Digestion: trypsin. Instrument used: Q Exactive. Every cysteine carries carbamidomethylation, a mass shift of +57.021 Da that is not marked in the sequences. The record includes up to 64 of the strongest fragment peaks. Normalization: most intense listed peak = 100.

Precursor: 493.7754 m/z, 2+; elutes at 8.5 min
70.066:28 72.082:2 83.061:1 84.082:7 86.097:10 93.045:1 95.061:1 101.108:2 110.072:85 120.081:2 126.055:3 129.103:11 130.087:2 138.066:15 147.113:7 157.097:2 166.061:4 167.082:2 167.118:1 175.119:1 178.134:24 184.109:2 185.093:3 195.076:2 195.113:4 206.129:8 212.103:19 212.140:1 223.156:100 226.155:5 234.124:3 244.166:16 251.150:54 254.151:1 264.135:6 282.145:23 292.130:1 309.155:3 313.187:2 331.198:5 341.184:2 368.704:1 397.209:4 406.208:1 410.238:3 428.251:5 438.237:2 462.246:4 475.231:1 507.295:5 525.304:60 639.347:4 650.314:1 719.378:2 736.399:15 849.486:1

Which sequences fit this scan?
HLPNPPSPK (99%)

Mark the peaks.
imm. P (70.066), imm. K-NH3 (84.082), imm. L/I (86.097), imm. K (101.108), imm. H (110.072), y1-H2O (129.103), y1-NH3 (130.087), y1 (147.113), PS-CO internal (157.097), PS-H2O internal (167.082), PP-CO internal (167.118), PN-CO internal (184.109), PS internal (185.093), PP internal (195.113), PN internal (212.103), a2 (223.156), y2-H2O (226.155), y2 (244.166), b2 (251.150), y5-H2O^2 (254.151), PPS-H2O internal (264.135), PPS internal (282.145), PNP internal (309.155), y3-H2O (313.187), y3 (331.198), y7^2 (368.704), PNPP internal (406.208), y4-H2O (410.238), y4 (428.251), b4 (462.246), y5-H2O (507.295), y5 (525.304), y6 (639.347), y7-NH3 (719.378), y7 (736.399), y8 (849.486)

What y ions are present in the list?
y1, y2, y3, y4, y5, y6, y7 and y8.

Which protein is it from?
2-hydroxyisoflavanone synthase (IFS2, Q9SWR5), residues 31 to 39 (other genes whose proteins hold it: 8).

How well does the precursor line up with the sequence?
theoretical_mz=493.7745; error=+1.8 ppm.